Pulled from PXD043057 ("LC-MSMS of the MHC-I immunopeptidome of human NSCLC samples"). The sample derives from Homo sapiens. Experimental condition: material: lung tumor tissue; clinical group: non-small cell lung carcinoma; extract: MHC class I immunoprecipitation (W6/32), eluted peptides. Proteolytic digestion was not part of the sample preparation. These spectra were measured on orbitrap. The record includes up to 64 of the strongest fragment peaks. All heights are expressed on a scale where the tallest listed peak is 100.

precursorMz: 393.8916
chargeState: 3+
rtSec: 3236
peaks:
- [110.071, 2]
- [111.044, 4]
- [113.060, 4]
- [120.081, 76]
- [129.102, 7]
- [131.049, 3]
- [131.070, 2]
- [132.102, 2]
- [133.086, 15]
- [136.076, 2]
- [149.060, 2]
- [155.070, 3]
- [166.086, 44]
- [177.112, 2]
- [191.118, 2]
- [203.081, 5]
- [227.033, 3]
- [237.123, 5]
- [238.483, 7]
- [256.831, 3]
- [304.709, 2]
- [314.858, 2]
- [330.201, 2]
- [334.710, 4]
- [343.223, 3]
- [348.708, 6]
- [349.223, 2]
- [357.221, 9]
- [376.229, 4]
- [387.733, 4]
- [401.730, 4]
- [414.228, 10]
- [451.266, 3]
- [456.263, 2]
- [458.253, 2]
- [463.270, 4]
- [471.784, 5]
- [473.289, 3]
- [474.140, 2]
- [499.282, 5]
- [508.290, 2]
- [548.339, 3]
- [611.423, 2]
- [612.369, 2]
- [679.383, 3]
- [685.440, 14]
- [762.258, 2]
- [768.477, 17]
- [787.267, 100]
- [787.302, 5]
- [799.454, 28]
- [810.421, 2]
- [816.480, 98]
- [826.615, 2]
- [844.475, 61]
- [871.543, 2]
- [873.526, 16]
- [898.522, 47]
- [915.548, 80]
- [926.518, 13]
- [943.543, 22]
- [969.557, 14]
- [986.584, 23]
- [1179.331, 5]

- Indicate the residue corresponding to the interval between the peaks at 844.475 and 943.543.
  The difference is 99.068, which corresponds to valine (V), residue mass 99.068.

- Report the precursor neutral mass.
  M = (m/z − 1.00728) × 3 = 1178.653 Da.

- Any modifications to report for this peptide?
  No, nothing to report.

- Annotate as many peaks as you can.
  166.086  y1 +F
237.123  y2 +A
357.221  b5++
844.475  b6 +M
943.543  b7 +V
348.708  b5-NH3++
414.228  b6-NH3++
926.518  b7-NH3
463.270  b7-H2O++
499.282  b8-NH3++
816.480  a6
915.548  a7
120.081  imm. F

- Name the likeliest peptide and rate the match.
  RRRLMMVAF
Confidence in the match: 0.99
Alternative assignments: none

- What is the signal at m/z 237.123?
  The peak at m/z 237.123 comes from y2, that is, the last 2 residues (AF), charge 1+.

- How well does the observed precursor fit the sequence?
  The error is +0.1 ppm relative to the theoretical m/z of 393.8916.